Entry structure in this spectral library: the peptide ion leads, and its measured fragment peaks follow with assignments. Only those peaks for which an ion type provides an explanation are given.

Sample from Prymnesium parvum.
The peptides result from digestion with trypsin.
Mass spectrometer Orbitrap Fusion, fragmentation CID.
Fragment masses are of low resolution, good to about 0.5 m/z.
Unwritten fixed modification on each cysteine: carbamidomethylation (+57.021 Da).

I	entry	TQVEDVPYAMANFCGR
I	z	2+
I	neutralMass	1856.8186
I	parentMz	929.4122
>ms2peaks
539.34=5% y4
573.23=8% b5
644.44=9% a6
653.28=3% y5
654.27=12% b6-H2O
672.26=37% b6
724.24=7% y6
815.29=12% y14(2+)
855.34=11% y7
856.39=4% y7 M+1
914.39=3% b8-H2O
920.32=9% p-H2O(2+)
1134.52=4% b10
1186.52=100% y10
1285.50=6% y11
1286.56=4% y11 M+1
1319.60=5% b12
1400.65=5% y12
1529.60=3% y13
Confidence in the match: 0.99

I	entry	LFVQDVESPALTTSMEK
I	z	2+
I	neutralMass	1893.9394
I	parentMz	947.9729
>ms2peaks
407.14=15% y3
489.49=15% y9(2+)
586.32=21% b5-NH3
595.25=21% y5
603.43=25% b5
696.45=47% y6
702.41=40% b6
814.50=11% b7-NH3
831.52=29% b7
977.57=100% y9
1064.46=85% y10
1086.55=10% b10
1193.65=61% y11
1292.65=20% y12
1390.73=10% y13-NH3
1407.67=18% y13
Confidence in the match: 0.99

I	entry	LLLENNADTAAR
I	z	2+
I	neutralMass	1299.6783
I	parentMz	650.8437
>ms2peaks
199.20=27% a2
227.16=46% b2
246.22=22% y2
317.19=20% y3
340.22=21% b3
418.28=35% y4
419.37=5% y4 M+1
441.23=7% a4
451.29=9% b4-H2O
469.41=34% b4
533.31=37% y5
537.81=87% y10(2+)
583.36=15% b5
584.24=7% b5 M+1
604.30=31% y6
605.19=6% y6 M+1
642.26=59% p-H2O(2+)
697.49=11% b6
718.42=38% y7
719.49=9% y7 M+1
751.37=8% b7-NH3
768.35=10% b7
832.48=79% y8
833.47=25% y8 M+1
883.41=23% b8
961.42=100% y9
962.46=23% y9 M+1
1074.53=61% y10
Confidence in the match: 0.99

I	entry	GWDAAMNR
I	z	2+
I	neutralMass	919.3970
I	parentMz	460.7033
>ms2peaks
159.08=21% immonium W
175.18=5% y1
216.18=36% a2
244.04=100% b2
272.13=6% y2-NH3
289.17=26% y2
359.11=43% b3
403.20=7% y3-NH3
420.21=66% y3
430.25=34% b4
491.21=52% y4
501.26=33% b5
562.31=46% y5
677.30=60% y6
Confidence in the match: 0.99

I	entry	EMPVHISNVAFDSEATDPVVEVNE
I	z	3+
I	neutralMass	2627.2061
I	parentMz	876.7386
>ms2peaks
262.17=15% y2
344.16=7% y3-NH3
361.18=7% y3
473.22=4% y4-NH3
490.21=15% y4
491.19=6% y4 M+1
572.24=4% y5-NH3
589.36=8% y5
590.40=4% y5 M+1
779.33=12% b14(2+)
785.40=17% y7
814.40=9% b15(2+)
865.28=31% b16(2+)
900.38=10% y8
1001.53=12% y9
1007.57=5% b9
1020.88=16% b19(2+)
1070.44=33% b20(2+)
1134.97=29% b21(2+)
1185.07=100% y22(2+)
Confidence in the match: 0.99